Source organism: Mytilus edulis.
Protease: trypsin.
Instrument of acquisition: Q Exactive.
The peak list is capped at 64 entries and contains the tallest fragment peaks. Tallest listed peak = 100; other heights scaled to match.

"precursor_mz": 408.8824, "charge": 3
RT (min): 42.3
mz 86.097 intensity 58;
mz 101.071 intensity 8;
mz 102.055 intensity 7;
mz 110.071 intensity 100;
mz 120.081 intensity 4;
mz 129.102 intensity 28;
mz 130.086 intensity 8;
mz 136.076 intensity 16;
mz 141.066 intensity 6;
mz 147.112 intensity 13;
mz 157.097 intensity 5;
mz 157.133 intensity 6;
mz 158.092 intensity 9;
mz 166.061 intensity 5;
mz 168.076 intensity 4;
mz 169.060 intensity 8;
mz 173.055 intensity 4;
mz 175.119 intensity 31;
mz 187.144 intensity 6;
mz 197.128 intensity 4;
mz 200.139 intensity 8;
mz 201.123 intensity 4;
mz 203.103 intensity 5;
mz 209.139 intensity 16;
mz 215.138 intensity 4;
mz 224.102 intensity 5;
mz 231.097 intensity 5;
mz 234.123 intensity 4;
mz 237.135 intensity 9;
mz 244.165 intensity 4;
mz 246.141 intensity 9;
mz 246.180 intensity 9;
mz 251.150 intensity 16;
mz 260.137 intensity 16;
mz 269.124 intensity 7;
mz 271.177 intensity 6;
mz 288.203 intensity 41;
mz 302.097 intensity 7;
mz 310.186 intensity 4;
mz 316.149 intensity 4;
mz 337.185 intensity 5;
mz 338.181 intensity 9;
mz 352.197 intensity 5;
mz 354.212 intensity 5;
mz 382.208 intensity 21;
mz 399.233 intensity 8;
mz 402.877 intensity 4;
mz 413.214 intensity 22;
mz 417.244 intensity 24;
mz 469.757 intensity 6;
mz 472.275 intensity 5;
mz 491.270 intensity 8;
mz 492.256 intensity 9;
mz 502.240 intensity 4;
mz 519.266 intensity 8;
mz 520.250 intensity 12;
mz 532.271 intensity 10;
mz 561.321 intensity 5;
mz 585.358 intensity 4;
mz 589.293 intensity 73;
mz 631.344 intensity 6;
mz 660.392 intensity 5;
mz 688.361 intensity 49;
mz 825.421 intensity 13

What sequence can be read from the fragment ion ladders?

Taking the precursor at m/z 408.8824 with its charge of 3+, we get a neutral mass of 1223.625 Da.

y ladder, read from the C-terminal end, beginning with water plus a proton (19.018):
y1 175.119: +156.101 = R
y2 288.203: +113.084 = L/I
y3 417.244: +129.041 = E
y4 532.271: +115.027 = D
y5 589.293: +57.022 = G
y6 688.361: +99.068 = V
y7 825.421: +137.060 = H
Between the last y ion and the whole peptide (MH+): 399.21 = a stretch that the mass alone does not identify

Reading, N- to C-terminus: [gap 399.21]HVGDELR (unresolved stretches are given as masses). Leu and Ile weigh the same, so both are written L.

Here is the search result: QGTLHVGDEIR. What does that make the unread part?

- QGTL: calculated 399.212, observed 399.21
Total: 1223.626 Da calculated, 1223.625 Da from the precursor.

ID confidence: firm
Identified fragments: 110.071 is imm H; 589.293 is y5; 86.097 is imm L/I; 688.361 is y6; 288.203 is y2; 175.119 is y1; 129.102 is int VG-CO; 417.244 is y3; 413.214 is y7^2+; 382.208 is b4-H2O; 251.150 is int LH; 260.137 is b5-H2O^2+; 209.139 is int HV-CO; 825.421 is y7; 520.250 is b5-NH3; 532.271 is y4; 237.135 is int HV; 338.181 is b7-H2O^2+; 158.092 is a2; 101.071 is a1; 169.060 is b2-NH3; 399.233 is y3-H2O; 519.266 is b5-H2O; 269.124 is b3-H2O; 102.055 is imm E; 302.097 is int GDE; 271.177 is y2-NH3; 469.757 is y8^2+; 187.144 is int TL-CO; 157.097 is int VG; 352.197 is int TLH; 168.076 is b2-H2O; 197.128 is int TL-H2O; 402.877 is parent-H2O^3+; 173.055 is int GD; 215.138 is int TL